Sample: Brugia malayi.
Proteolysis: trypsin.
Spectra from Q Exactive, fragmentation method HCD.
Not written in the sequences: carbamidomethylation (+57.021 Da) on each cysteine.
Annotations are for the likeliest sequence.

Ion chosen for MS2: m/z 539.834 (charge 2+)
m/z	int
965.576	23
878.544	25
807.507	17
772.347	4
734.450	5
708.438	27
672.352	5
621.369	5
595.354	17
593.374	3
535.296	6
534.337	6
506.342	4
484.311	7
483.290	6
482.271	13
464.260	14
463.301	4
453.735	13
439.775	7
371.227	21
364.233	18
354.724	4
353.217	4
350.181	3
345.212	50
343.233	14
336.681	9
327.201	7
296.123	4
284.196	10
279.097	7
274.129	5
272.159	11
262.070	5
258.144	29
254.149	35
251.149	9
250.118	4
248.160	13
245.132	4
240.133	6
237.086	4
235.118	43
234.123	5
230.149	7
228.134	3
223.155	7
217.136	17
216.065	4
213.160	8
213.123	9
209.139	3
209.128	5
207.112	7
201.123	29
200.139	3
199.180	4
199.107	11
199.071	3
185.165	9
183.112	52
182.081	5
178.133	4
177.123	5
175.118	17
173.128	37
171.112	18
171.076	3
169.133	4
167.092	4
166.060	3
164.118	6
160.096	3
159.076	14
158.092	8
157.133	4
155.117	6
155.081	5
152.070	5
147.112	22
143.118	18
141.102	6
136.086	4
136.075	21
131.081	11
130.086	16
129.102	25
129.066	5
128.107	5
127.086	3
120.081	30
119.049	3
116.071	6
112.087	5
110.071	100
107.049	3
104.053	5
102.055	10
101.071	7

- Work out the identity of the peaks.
  * 110.071 = imm H
* 129.102 = y1-H2O
* 130.086 = y1-NH3
* 131.081 = int SA-CO
* 143.118 = int AV-CO
* 147.112 = y1
* 159.076 = int SA
* 171.112 = int AV
* 173.128 = a2
* 183.112 = b2-H2O
* 185.165 = int VI-CO
* 199.107 = int PT
* 201.123 = b2
* 213.160 = int VI
* 223.155 = int LH-CO
* 230.149 = y2-H2O
* 235.118 = int HP
* 240.133 = int SAV-H2O
* 248.160 = y2
* 251.149 = int LH
* 254.149 = b3-H2O
* 258.144 = int SAV
* 272.159 = b3
* 284.196 = int AVI
* 327.201 = y3-H2O
* 343.233 = a4
* 345.212 = y3
* 353.217 = b4-H2O
* 354.724 = y6++
* 364.233 = int ILH
* 371.227 = b4
* 439.775 = y8++
* 463.301 = int VILH
* 464.260 = y4-H2O
* 482.271 = y4
* 483.290 = y9++
* 484.311 = b5
* 595.354 = y5
* 708.438 = y6
* 734.450 = b7
* 807.507 = y7
* 878.544 = y8
* 965.576 = y9

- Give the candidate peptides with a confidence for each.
    ISAVILHPTK, 0.99

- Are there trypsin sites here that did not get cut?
  No missed sites.

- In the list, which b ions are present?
  b2, b3, b4, b5 and b7.

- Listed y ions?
  y1, y2, y3, y4, y5, y6, y7, y8 and y9.

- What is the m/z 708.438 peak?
  The ion y6 gives the peak at m/z 708.438; it corresponds to the last 6 residues (ILHPTK), charge 1+.